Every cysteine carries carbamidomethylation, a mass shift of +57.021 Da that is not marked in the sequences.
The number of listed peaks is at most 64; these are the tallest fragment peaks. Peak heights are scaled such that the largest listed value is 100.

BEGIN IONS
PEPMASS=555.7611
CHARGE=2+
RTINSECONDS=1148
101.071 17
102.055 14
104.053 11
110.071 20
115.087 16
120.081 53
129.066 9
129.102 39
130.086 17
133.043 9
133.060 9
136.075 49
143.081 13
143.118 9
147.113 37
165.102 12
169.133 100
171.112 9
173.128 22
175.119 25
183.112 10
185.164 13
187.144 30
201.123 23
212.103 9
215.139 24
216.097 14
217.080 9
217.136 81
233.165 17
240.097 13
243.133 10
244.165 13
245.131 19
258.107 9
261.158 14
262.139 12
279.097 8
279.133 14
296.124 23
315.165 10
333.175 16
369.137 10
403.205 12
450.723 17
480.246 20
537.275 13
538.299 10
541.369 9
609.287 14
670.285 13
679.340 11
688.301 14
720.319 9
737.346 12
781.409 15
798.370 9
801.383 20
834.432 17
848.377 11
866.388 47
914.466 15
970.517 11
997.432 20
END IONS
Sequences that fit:
  LMEQEFADK (prob. 0.99)
Modified residues: none | Chemical formula: C48H75N11O17S | Monoisotopic mass: 1109.5063 Da | Explained intensity: 38% | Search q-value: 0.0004 | Observed mass: 1109.508 Da | Stretches of unproven order: none
Ion assignments:
* 217.136 = a2
* 120.081 = immonium F
* 866.388 = y7
* 129.102 = y1-H2O
* 147.113 = y1
* 997.432 = y8
* 480.246 = y4
* 245.131 = b2
* 130.086 = y1-NH3
* 101.071 = immonium Q
* 333.175 = y3
* 609.287 = y5
* 102.055 = immonium E
* 737.346 = y6
* 262.139 = y2
* 104.053 = immonium M
* 848.377 = y7-H2O
* 315.165 = y3-H2O
* 720.319 = y6-NH3

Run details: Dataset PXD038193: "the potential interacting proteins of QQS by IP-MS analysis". The sample was sourced from Arabidopsis thaliana. Conditions of this sample: material: anthers; time: flower stage 12-15; genotype: wild type; extract: anti-FLAG immunoprecipitation. Cleaved with trypsin. Acquisition details: instrument LTQ, fragmentation HCD.